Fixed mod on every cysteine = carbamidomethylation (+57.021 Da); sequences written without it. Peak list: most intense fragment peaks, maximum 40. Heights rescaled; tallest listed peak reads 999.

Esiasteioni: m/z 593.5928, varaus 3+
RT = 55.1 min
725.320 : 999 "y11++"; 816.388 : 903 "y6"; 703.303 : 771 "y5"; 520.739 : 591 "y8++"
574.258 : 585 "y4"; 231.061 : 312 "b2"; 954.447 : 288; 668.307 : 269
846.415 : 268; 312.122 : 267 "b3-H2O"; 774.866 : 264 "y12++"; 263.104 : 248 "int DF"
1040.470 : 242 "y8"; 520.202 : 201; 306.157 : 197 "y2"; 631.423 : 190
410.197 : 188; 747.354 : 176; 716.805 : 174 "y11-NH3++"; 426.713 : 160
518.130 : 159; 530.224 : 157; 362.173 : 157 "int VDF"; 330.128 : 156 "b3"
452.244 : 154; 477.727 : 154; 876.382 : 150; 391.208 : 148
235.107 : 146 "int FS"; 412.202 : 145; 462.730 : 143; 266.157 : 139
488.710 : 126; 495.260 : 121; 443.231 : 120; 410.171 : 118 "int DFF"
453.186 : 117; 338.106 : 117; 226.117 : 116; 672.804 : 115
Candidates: {"DDVDFFSHLEMHMR": "99%"}
PTMs: none
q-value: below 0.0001

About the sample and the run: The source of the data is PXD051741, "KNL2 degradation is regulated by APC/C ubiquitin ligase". The sample was prepared from Arabidopsis thaliana. Conditions of this sample: extract: IgG bead affinity purification, in-gel tryptic digest. The proteins were cleaved with trypsin. MS instrument: maXis.